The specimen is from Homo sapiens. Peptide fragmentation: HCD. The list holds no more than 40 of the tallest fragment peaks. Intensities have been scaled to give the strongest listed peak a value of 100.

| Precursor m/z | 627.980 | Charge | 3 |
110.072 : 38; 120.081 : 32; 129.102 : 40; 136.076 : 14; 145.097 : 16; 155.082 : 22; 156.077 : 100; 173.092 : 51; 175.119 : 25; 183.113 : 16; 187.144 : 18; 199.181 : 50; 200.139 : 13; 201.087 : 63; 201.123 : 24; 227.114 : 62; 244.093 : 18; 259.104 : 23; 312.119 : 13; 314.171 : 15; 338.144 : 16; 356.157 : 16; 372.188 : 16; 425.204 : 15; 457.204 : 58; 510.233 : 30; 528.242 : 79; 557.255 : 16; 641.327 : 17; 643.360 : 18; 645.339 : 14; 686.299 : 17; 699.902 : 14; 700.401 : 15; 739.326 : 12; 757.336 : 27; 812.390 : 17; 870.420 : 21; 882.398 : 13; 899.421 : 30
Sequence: AELDQEALISGNLATEAH
Confidence in the match: 0.99
Other candidates: none
Intensity explained: 71% | Protein: Dedicator of cytokinesis protein 8 (DOCK8, Q8NF50) | Location: 1417-1434 | Species: Homo sapiens | Observed mass: 1880.918 Da
Assignments: y1 = 156.077; y2 = 227.114; y3 = 356.157; y4 = 457.204; y5 = 528.242; y6 = 641.327; y8 = 812.390; y9 = 899.421; b2 = 201.087; b3 = 314.171; b5 = 557.255; b6 = 686.299; b7 = 757.336; b8 = 870.420; y3-18 = 338.144; y5-18 = 510.233; y9-17 = 882.398; b7-18 = 739.326; a2 = 173.092; int IS-18 = 183.113; int IS = 201.123; int DQ = 244.093; int SGN = 259.104; int ISGN = 372.188; imm(H) = 110.072